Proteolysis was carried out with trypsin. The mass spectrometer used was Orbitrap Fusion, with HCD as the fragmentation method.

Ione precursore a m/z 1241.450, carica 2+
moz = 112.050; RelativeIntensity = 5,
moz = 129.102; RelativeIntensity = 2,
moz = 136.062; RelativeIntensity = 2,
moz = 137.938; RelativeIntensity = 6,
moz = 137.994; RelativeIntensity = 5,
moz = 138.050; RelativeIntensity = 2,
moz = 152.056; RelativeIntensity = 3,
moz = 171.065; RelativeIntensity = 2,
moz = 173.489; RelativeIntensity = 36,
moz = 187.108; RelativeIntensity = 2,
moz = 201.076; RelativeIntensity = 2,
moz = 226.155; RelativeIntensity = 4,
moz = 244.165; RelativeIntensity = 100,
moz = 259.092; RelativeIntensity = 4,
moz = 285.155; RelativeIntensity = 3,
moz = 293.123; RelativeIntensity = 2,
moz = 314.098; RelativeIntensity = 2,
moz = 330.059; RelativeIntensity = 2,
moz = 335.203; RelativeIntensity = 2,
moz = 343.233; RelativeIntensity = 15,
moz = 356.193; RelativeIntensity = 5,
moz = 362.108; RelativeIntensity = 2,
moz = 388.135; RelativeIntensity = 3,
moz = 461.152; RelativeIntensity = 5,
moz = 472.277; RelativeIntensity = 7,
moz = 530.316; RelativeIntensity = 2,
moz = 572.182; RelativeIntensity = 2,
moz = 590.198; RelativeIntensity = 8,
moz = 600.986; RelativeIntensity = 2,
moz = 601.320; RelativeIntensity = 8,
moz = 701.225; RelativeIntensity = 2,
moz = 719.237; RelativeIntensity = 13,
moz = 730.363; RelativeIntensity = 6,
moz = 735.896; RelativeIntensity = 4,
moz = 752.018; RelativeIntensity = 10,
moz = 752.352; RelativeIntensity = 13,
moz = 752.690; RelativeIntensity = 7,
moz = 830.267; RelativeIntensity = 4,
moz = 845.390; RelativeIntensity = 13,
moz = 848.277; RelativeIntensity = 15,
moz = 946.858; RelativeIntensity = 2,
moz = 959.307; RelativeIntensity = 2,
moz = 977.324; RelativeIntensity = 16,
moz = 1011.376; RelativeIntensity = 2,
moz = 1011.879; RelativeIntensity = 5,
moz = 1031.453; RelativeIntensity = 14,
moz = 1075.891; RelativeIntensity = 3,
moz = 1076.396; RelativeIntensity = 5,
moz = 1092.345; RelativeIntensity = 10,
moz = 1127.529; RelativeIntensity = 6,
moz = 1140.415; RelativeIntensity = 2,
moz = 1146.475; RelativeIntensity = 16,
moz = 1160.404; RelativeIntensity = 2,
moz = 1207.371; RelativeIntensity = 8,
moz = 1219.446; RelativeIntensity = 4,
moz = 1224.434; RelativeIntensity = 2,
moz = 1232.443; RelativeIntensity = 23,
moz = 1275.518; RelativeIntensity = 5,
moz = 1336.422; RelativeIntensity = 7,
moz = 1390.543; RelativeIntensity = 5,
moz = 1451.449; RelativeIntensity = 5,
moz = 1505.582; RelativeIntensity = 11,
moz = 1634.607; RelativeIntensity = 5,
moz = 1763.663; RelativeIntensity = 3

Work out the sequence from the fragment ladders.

Given a precursor m/z of 1241.450 and a charge of 2+, the neutral mass equals 2480.885 Da.

Series: y; read from: C-terminus; start: water plus a proton (19.018):
y2 244.165: +225.147 = possibly K + P (order not shown)
y3 343.233: +99.068 = V
y4 472.277: +129.044 = E
y5 601.320: +129.043 = E
y6 730.363: +129.043 = E
y7 845.390: +115.027 = D
y ion 1031.453: +186.063 = possibly W, or A + D, or E + G (order not shown)
y ion 1146.475: +115.022 = D
y ion 1275.518: +129.043 = E
y ion 1390.543: +115.025 = D
y ion 1505.582: +115.039 = D
y ion 1634.607: +129.025 = E
y ion 1763.663: +129.056 = E
Whole peptide (MH+) minus the last y ion: 718.23 = a gap (residues unknown)

b ladder, read from the N-terminal end, beginning with a proton (1.007):
b ion 461.152: +460.145 = a gap (residues unknown)
b ion 590.198: +129.046 = E
b ion 719.237: +129.039 = E
b ion 848.277: +129.040 = E
b ion 977.324: +129.047 = E
b ion 1092.345: +115.021 = D
b ion 1207.371: +115.026 = D
b ion 1336.422: +129.051 = E
b ion 1451.449: +115.027 = D

So far the sequence reads {460.145}EEEEDDED{186.063}DEEEV{225.147}, with masses in place of the unread parts.

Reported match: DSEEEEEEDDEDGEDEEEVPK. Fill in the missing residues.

DSEE accounts for the 460.145 gap (calc. 460.144).
GE accounts for the 186.063 gap (calc. 186.064).
PK accounts for the 225.147 gap (calc. 225.148).
Calculated mass 2480.883 Da; observed 2480.885 Da.

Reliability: 0.99
Assignments:
| m/z | ion |
|---|---|
| 129.102 | y1-H2O+ |
| 226.155 | y2-H2O+ |
| 244.165 | y2+ |
| 259.092 | int. EE |
| 314.098 | b3-H2O+ |
| 343.233 | y3+ |
| 388.135 | int. EEE |
| 461.152 | b4+ |
| 472.277 | y4+ |
| 572.182 | b5-H2O+ |
| 590.198 | b5+ |
| 601.320 | y5+ |
| 701.225 | b6-H2O+ |
| 719.237 | b6+ |
| 730.363 | y6+ |
| 830.267 | b7-H2O+ |
| 845.390 | y7+ |
| 848.277 | b7+ |
| 946.858 | y16++ |
| 959.307 | b8-H2O+ |
| 977.324 | b8+ |
| 1011.376 | y17++ |
| 1011.879 | y17++ 13C |
| 1031.453 | y9+ |
| 1075.891 | y18++ |
| 1076.396 | y18++ 13C |
| 1092.345 | b9+ |
| 1140.415 | y19++ |
| 1146.475 | y10+ |
| 1207.371 | b10+ |
| 1232.443 | precursor-H2O++ |
| 1275.518 | y11+ |
| 1336.422 | b11+ |
| 1390.543 | y12+ |
| 1451.449 | b12+ |
| 1505.582 | y13+ |
| 1634.607 | y14+ |
| 1763.663 | y15+ |